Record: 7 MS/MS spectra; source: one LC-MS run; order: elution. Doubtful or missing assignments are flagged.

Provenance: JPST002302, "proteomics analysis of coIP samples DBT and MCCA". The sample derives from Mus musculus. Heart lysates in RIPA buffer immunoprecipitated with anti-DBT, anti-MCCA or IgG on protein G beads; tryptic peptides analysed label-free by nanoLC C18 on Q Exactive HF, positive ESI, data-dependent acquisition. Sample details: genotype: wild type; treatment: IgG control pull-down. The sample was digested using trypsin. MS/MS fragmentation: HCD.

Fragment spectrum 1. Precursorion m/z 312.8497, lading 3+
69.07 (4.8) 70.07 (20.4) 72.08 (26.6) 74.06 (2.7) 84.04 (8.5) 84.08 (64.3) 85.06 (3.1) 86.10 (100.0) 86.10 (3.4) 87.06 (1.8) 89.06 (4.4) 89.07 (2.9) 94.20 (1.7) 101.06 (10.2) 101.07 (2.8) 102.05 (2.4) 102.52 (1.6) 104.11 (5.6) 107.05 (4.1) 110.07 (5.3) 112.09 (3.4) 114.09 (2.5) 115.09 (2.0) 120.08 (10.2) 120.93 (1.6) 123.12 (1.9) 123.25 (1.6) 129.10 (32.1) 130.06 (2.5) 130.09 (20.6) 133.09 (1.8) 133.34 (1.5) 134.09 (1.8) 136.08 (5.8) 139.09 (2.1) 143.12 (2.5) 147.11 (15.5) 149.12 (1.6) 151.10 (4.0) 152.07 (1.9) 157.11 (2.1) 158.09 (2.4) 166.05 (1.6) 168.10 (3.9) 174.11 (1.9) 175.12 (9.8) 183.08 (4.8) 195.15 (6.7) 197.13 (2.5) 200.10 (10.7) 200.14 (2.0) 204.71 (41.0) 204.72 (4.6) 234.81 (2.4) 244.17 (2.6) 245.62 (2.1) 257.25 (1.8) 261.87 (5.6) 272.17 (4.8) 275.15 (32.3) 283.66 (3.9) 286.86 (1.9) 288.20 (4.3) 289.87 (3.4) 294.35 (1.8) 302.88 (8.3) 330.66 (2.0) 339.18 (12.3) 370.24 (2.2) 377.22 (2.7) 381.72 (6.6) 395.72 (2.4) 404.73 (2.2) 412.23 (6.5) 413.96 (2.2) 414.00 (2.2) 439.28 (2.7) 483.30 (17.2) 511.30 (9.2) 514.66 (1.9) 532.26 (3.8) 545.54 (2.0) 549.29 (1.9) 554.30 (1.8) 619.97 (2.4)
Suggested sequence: RRVDQLK + a sodium ion in place of a proton (+21.982 Da) (site open)
Chance of being right: 85%
Species: Homo sapiens | Neutral mass: 935.527 Da
Explained peaks: 147.11 [y1], 74.06 [y1 2+], 157.11 [b2 2+], 549.29 [b4], 275.15 [b4 2+], 339.18 [b5 2+], 395.72 [b6 2+], 129.10 [y1-H2O], 130.09 [y1-NH3], 370.24 [y3-H2O], 381.72 [y6-H2O 2+], 532.26 [b4-NH3], 330.66 [b5-NH3 2+], 72.08 [V immonium], 84.04 [Q-NH3 immonium], 84.08 [K-NH3 immonium], 86.10 [L/I immonium], 101.07 [Q immonium], 112.09 [R-NH3 immonium]

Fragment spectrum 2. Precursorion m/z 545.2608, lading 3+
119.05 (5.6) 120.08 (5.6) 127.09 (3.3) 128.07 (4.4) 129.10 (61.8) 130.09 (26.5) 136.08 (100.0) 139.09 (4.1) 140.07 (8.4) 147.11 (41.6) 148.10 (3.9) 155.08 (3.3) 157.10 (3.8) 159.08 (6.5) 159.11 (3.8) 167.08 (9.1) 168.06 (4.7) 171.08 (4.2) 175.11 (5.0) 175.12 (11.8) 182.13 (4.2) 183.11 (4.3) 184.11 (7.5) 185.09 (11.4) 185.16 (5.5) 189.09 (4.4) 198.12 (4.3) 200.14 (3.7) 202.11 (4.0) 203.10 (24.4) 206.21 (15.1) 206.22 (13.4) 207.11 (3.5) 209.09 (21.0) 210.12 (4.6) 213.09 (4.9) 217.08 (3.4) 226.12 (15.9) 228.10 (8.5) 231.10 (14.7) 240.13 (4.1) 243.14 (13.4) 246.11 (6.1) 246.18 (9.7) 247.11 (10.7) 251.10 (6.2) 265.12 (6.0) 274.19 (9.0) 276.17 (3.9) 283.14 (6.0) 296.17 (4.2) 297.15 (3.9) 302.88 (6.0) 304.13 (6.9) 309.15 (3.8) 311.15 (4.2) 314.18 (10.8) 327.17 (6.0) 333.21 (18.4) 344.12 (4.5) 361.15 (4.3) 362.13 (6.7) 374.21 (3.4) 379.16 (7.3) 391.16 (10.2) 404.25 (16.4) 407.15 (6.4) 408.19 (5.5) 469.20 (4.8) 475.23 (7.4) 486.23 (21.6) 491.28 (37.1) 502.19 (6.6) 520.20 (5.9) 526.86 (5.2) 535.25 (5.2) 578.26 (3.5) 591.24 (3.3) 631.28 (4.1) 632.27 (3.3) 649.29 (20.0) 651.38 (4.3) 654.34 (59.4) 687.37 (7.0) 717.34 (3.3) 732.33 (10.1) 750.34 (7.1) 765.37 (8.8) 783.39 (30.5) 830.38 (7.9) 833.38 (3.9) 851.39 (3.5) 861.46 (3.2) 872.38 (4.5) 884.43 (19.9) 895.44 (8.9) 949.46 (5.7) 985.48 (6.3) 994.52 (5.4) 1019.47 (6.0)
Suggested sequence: NKAN[Deamidated]GYTTEYSASVK
Chance of being right: 95%
Modified residues: deamidation on N4 | Error: -1.6 ppm | Bonds covered: 12 of 14 | Neutral mass: 1632.761 Da
Explained peaks: 147.11 [y1], 246.18 [y2], 333.21 [y3], 404.25 [y4], 491.28 [y5], 654.34 [y6], 783.39 [y7], 884.43 [y8], 985.48 [y9], 243.14 [b2], 314.18 [b3], 486.23 [b5], 649.29 [b6], 750.34 [b7], 851.39 [b8], 129.10 [y1-H2O], 130.09 [y1-NH3], 765.37 [y7-H2O], 226.12 [b2-NH3], 296.17 [b3-H2O], 297.15 [b3-NH3], 469.20 [b5-NH3], 631.28 [b6-H2O], 632.27 [b6-NH3], 732.33 [b7-H2O], 833.38 [b8-H2O], 159.08 [internal-SA], 175.11 [internal-TT-CO], 185.09 [internal-TT-H2O], 200.14 [internal-KA], 203.10 [internal-TT], 213.09 [internal-TE-H2O], 228.10 [internal-SAS-H2O], 231.10 [internal-TE], 246.11 [internal-SAS], 247.11 [internal-YT-H2O], 251.10 [internal-YS], 265.12 [internal-YT], 407.15 [internal-AN[Deamidated]GY], 136.08 [Y immonium]

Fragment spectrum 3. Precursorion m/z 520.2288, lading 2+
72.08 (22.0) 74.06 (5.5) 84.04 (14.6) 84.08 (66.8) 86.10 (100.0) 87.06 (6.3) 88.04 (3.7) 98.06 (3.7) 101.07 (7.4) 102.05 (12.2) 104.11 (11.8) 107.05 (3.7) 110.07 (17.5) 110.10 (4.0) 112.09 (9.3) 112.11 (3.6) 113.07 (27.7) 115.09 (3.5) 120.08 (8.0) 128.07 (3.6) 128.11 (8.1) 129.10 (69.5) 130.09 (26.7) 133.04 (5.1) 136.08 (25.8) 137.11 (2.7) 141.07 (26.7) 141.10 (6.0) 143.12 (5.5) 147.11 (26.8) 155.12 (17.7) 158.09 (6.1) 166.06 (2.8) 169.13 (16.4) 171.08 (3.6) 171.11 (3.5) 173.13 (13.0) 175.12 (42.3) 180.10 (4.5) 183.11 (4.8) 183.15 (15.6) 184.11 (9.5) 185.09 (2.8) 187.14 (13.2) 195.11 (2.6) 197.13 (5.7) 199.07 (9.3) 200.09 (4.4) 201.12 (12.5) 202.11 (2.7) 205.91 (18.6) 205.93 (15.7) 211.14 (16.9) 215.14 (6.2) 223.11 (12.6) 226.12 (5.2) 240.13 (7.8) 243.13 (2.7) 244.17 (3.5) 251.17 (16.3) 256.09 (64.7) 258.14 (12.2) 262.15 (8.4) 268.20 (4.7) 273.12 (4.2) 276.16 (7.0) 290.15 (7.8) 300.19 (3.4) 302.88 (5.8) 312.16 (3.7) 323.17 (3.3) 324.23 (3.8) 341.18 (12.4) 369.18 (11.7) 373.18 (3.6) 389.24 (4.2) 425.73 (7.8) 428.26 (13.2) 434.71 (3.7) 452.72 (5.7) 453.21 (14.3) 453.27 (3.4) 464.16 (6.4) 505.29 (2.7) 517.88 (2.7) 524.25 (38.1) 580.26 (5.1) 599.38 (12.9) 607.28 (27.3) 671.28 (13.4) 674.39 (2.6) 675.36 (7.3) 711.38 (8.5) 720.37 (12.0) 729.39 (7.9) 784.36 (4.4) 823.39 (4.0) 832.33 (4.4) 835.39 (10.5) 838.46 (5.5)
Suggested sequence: [Delta:H(2)C(2)]-GGDLM[Oxidation]AYDR
Chance of being right: 90%
Modified residues: an acetaldehyde adduct on the N-terminus and oxidation on M5 | Error: -1.0 ppm | Bonds covered: 8 of 8 | Species: Mus musculus | Neutral mass: 1038.443 Da
Explained peaks: 175.12 [y1], 290.15 [y2], 453.21 [y3], 524.25 [y4], 671.28 [y5], 784.36 [y6], 84.04 [b1], 141.07 [b2], 256.09 [b3], 369.18 [b4], 158.09 [y1-NH3], 273.12 [y2-NH3], 607.28 [y5-CH4SO], 720.37 [y6-CH4SO], 835.39 [y7-CH4SO], 113.07 [a2], 341.18 [a4], 86.10 [L/I immonium], 88.04 [D immonium], 112.09 [R-NH3 immonium], 136.08 [Y immonium]

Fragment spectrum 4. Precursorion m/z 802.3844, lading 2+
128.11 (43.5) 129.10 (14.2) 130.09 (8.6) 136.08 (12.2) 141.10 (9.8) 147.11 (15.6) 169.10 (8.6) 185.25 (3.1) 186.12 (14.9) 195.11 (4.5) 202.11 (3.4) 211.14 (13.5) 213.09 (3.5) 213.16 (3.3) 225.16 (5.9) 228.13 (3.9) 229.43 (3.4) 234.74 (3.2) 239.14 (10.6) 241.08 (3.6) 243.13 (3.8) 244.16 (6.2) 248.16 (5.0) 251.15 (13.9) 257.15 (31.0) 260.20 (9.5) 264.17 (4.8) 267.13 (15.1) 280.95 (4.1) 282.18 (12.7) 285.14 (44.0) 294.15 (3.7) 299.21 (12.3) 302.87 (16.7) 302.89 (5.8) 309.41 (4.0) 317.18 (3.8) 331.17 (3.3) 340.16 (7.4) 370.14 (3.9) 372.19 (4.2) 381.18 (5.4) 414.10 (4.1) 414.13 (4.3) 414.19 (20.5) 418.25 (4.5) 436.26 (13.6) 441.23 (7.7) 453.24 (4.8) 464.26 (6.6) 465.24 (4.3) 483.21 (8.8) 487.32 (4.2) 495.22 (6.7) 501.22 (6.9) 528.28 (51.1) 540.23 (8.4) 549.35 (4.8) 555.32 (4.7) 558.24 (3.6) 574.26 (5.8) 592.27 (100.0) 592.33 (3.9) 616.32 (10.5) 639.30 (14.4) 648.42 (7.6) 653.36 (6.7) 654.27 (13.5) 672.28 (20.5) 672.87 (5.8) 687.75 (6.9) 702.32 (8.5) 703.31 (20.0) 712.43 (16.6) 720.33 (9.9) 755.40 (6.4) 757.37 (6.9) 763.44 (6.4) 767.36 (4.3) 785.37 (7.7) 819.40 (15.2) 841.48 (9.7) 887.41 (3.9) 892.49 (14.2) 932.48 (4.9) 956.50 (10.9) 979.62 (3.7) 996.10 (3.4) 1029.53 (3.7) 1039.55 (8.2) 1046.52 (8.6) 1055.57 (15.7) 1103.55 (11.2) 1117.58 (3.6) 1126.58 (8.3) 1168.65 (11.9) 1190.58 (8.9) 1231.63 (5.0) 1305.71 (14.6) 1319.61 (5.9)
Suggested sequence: [Acetyl]-LEESGGGLVQPGGSM[Oxidation]K
Chance of being right: 75%
Other candidates: [Acetyl]-IEESGGGLVQPGGSM[Oxidation]K 10%
I/L variants: identical fragment masses.
Neutral mass: 1602.754 Da
Explained peaks for the leading candidate: 147.11 [y1], 294.15 [y2], 381.18 [y3], 495.22 [y5], 592.27 [y6], 720.33 [y7], 819.40 [y8], 932.48 [y9], 1046.52 [y11], 1103.55 [y12], 1190.58 [y13], 1319.61 [y14], 285.14 [b2], 414.19 [b3], 558.24 [b5], 672.28 [b7], 785.37 [b8], 129.10 [y1-H2O], 130.09 [y1-NH3], 317.18 [y3-CH4SO], 528.28 [y6-CH4SO], 574.26 [y6-H2O], 702.32 [y7-H2O], 703.31 [y7-NH3], 755.40 [y8-CH4SO], 1039.55 [y12-CH4SO], 1126.58 [y13-CH4SO], 267.13 [b2-H2O], 540.23 [b5-H2O], 654.27 [b7-H2O], 767.36 [b8-H2O], 128.11 [a1], 257.15 [a2], 757.37 [a8], 213.16 [internal-LV], 228.13 [internal-VQ], 340.16 [internal-QPGG]

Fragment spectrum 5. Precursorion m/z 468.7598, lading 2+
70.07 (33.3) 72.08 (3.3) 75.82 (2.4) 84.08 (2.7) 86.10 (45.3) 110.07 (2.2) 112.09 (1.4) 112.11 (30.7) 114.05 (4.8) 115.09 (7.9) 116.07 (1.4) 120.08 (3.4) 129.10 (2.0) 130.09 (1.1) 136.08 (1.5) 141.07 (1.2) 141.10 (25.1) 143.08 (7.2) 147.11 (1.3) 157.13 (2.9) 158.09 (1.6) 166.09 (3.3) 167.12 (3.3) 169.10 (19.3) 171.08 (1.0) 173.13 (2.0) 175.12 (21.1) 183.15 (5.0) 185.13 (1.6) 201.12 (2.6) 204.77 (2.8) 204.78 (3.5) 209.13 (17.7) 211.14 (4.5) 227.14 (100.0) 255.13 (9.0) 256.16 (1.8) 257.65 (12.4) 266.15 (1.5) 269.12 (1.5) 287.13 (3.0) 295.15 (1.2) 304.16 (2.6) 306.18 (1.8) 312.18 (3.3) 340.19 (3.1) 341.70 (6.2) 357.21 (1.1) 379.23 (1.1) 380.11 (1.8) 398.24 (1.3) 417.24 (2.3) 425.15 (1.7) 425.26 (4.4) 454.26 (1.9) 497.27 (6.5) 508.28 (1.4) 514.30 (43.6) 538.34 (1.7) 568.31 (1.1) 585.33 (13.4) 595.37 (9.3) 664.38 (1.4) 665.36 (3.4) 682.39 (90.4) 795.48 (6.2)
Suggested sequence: [Delta:H(2)C(2)]-DLPAPIER
Chance of being right: 90%
Modified residues: an acetaldehyde adduct on the N-terminus | Error: -2.8 ppm | Bonds covered: 6 of 7 | Neutral mass: 935.505 Da
Explained peaks: 175.12 [y1], 304.16 [y2], 417.24 [y3], 514.30 [y4], 257.65 [y4 2+], 585.33 [y5], 682.39 [y6], 341.70 [y6 2+], 255.13 [b2], 158.09 [y1-NH3], 287.13 [y2-NH3], 497.27 [y4-NH3], 568.31 [y5-NH3], 665.36 [y6-NH3], 114.05 [a1], 227.14 [a2], 141.10 [internal-PA-CO], 169.10 [internal-PA], 183.15 [internal-LP-CO], 211.14 [internal-LP], 266.15 [internal-PAP], 340.19 [internal-PIE], 379.23 [internal-LPAP], 508.28 [internal-PAPIE], 70.07 [P immonium], 86.10 [L/I immonium], 112.09 [R-NH3 immonium]

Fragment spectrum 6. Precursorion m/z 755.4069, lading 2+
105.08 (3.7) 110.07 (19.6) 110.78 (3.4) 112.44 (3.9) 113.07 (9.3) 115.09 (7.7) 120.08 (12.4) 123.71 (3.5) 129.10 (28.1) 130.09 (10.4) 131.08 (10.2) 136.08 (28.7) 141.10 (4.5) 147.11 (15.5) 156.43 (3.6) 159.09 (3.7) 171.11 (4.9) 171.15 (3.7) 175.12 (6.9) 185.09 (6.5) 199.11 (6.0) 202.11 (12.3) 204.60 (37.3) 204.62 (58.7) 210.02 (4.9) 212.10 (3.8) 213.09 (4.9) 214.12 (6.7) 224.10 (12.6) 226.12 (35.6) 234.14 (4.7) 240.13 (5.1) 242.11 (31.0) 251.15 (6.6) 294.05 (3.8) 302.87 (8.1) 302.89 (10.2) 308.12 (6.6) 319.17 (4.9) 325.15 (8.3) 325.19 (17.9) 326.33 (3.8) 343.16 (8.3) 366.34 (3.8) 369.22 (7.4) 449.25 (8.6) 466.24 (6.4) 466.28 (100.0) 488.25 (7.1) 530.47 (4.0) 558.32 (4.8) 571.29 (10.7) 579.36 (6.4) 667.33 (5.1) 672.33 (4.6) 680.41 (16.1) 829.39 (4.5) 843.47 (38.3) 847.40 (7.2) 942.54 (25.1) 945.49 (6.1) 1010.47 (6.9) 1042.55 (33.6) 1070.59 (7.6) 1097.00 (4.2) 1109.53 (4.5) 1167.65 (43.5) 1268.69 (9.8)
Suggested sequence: [Acetyl]-AQTPQVYTIPPPR
Chance of being right: 85%
Modified residues: acetylation on the N-terminus | Error: +0.3 ppm | Bonds covered: 10 of 12 | Neutral mass: 1508.799 Da
Explained peaks: 175.12 [y1], 369.22 [y3], 466.28 [y4], 579.36 [y5], 680.41 [y6], 843.47 [y7], 942.54 [y8], 1070.59 [y9], 1167.65 [y10], 1268.69 [y11], 242.11 [b2], 343.16 [b3], 667.33 [b6], 449.25 [y4-NH3], 224.10 [b2-H2O], 325.15 [b3-H2O], 214.12 [a2], 171.11 [internal-TP-CO], 199.11 [internal-TP], 226.12 [internal-PQ], 325.19 [internal-PQV], 488.25 [internal-PQVY], 136.08 [Y immonium]

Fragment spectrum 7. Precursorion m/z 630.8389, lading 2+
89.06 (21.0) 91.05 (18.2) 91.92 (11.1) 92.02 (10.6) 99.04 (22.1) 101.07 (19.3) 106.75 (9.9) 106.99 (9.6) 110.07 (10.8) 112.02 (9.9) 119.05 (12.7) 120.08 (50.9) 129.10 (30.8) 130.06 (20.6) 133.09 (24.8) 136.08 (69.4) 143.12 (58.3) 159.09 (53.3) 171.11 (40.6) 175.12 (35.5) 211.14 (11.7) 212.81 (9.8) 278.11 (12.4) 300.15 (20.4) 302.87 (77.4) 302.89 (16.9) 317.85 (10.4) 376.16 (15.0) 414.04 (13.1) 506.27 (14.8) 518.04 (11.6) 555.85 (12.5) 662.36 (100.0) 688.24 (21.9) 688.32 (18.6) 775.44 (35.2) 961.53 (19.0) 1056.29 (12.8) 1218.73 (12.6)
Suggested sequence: GLEWLGVIW[Dioxidation]R
Chance of being right: 90%
Modified residues: dioxidation on W9 | Error: -2.4 ppm | Bonds covered: 6 of 9 | Neutral mass: 1259.663 Da
Explained peaks: 175.12 [y1], 506.27 [y3], 662.36 [y5], 775.44 [y6], 961.53 [y7], 171.11 [b2], 300.15 [b3], 376.16 [y2-NH3], 143.12 [a2], 159.09 [W immonium]